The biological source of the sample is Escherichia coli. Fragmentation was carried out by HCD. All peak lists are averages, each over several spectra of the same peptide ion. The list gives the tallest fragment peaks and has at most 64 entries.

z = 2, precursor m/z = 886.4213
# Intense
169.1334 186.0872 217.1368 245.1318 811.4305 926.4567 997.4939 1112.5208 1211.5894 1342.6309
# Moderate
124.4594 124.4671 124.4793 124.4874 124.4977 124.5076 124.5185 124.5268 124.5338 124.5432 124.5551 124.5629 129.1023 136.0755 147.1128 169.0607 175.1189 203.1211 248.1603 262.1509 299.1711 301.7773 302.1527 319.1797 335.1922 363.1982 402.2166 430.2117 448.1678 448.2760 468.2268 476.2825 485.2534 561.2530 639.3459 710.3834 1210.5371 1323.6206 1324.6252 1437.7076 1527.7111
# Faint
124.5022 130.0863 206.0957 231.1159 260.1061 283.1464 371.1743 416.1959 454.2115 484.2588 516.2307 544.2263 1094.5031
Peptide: LMGQMVDADTAYITSR - 0.99
Chemical formula: C74H122N20O26S2
Share of listed intensity explained: 64%
Assignments: 1112.52: y10; 1211.59: y11; 217.14: a2; 1342.63: y12; 997.49: y9; 186.09: int. GQ; 245.13: b2; 811.43: y7; 926.46: y8; 363.20: y3; 1527.71: y14; 430.21: b4; 639.35: y5; 476.28: y4; 710.38: y6; 175.12: y1; 1324.63: y12-18; 561.25: b5; 448.17: int. MGQM; 302.15: b3; 262.15: y2; 203.12: int. MV-28; 136.08: imm Y; 402.22: a4; 416.20: int. GQMV; 1094.50: y10-18; 231.12: int. MV; 260.11: int. QM; 544.23: b5-17